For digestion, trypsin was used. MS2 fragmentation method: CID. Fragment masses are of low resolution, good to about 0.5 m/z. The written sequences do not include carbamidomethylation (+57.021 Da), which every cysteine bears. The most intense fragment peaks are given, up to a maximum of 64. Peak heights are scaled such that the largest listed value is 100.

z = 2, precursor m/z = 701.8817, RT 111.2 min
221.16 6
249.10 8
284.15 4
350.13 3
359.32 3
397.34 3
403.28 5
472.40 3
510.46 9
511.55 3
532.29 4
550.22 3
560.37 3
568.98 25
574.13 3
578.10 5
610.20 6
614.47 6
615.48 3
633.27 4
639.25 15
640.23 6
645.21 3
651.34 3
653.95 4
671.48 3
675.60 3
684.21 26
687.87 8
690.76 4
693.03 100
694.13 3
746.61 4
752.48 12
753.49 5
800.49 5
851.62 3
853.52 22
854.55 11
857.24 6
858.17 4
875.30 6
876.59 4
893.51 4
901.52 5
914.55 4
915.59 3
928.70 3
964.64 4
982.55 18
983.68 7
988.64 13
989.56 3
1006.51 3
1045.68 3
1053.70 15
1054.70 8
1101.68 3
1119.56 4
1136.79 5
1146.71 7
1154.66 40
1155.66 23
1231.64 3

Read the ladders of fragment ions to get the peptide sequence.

The precursor is at m/z 701.8817, its charge is 2+, and its neutral mass is 1401.749 Da.

y series | from C-terminus | start H2O + H+ (19.018):
y2 284.15: +265.13 = a gap that may be H + K/Q (this step gives no order)
y3 397.34: +113.19 = L/I
y4 510.46: +113.12 = L/I
y5 639.25: +128.79 = E
y6 752.48: +113.23 = L/I
y7 853.52: +101.04 = T
y8 982.55: +129.03 = E
y9 1053.70: +71.15 = A
y10 1154.66: +100.96 = T
Gap between the last y ion and the whole peptide (MH+): 248.10 = a gap that may be F + T, or M(+15.99) + T (this step gives no order)

b ladder (N-terminus first), start = proton (1.007):
b2 249.10: +248.09 = a gap that may be F + T, or M(+15.99) + T (this step gives no order)
b3 350.13: +101.03 = T
b5 550.22: +200.09 = a gap that may be A + E, or L/I + S, or T + V (this step gives no order)
b6 651.34: +101.12 = T
b8 893.51: +242.17 = a gap that may be E + L/I, or K/Q + N (this step gives no order)
b9 1006.51: +113.00 = L/I
b10 1119.56: +113.05 = L/I
Last b -> MH+ - H2O (whole peptide): 265.19 = a gap that may be H + K/Q (this step gives no order)

Together the steps give (248.09 Da)TAETLELL(265.13 Da), with each open stretch written as its mass. Leu and Ile weigh the same, so both are written L.

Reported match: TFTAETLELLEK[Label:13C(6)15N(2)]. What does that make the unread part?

TF accounts for the 248.09 gap (calc. 248.116).
EK[Label:13C(6)15N(2)] accounts for the 265.13 gap (calc. 265.152).
Its calculated mass is 1401.748 Da, and the precursor gives 1401.749.

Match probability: 0.99
Ion assignments: 221.16 (a2) | 249.10 (b2) | 284.15 (y2) | 350.13 (b3) | 397.34 (y3) | 403.28 (b4-H2O) | 510.46 (y4) | 511.55 (y4 isotope) | 532.29 (b5-H2O) | 550.22 (b5) | 568.98 (y10-H2O^2+) | 633.27 (b6-H2O) | 639.25 (y5) | 640.23 (y5 isotope) | 651.34 (b6) | 693.03 (parent-H2O^2+) | 752.48 (y6) | 753.49 (y6 isotope) | 853.52 (y7) | 854.55 (y7 isotope) | 893.51 (b8) | 964.64 (y8-H2O) | 982.55 (y8) | 983.68 (y8 isotope) | 988.64 (b9-H2O) | 989.56 (b9-H2O isotope) | 1006.51 (b9) | 1053.70 (y9) | 1054.70 (y9 isotope) | 1101.68 (b10-H2O) | 1119.56 (b10) | 1154.66 (y10) | 1155.66 (y10 isotope)